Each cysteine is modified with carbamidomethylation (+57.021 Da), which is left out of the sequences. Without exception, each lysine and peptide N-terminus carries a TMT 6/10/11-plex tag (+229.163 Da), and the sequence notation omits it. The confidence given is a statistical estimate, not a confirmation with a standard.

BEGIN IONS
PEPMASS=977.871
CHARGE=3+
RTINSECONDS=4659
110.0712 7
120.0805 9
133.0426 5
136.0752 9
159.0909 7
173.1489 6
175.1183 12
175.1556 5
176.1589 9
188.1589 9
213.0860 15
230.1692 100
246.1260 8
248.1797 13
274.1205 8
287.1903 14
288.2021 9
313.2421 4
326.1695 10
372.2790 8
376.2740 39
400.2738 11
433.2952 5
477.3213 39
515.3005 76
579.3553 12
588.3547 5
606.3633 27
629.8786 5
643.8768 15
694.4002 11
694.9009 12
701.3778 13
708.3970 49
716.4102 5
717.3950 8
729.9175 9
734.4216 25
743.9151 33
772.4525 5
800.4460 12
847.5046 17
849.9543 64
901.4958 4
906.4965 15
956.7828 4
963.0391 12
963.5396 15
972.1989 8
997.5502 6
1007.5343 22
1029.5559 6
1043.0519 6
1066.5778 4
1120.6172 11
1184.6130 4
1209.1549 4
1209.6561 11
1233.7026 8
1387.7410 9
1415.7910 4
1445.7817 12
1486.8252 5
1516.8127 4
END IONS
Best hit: GLDWVKEEAPDILCLQETK, 99%
Modifications: only the fixed ones | Molecular formula: C123[13C]12H218N27[15N]3O39S | Monoisotopic mass: 2930.6032 Da | Explained intensity: 82% | Cleavages seen: 17 of 18 | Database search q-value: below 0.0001 | Neutral mass: 2930.591 Da
Annotation:
133.0426	immonium C(cam)
159.0909	immonium W
213.0860	internal PD
230.1692	intact tag
246.1260	internal LC-CO
274.1205	internal LC
287.1903	b1
326.1695	internal PDI
372.2790	a2
376.2740	y1
400.2738	b2
477.3213	y2
515.3005	b3
579.3553	b6^2
588.3547	y3-H2O
606.3633	y3
643.8768	b7^2
701.3778	b4
708.3970	b8^2
716.4102	y4-H2O
717.3950	y4-NH3
734.4216	y4
743.9151	b9^2
772.4525	a5
800.4460	b5
847.5046	y5
849.9543	b11^2
906.4965	b12^2
963.0391	b13^2
963.5396	b13^2 isotope
972.1989	parent-NH3^3
1007.5343	y6
1043.0519	b14^2
1066.5778	y14^2
1120.6172	y7
1209.1549	y16^2
1209.6561	y16^2 isotope
1233.7026	y8
1415.7910	b8
1445.7817	y10
1486.8252	b9
1516.8127	y11

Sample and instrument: The sample was prepared from Mus musculus. Proteolytic enzyme: trypsin. Fragmentation was carried out by HCD, with Q Exactive Plus as the instrument.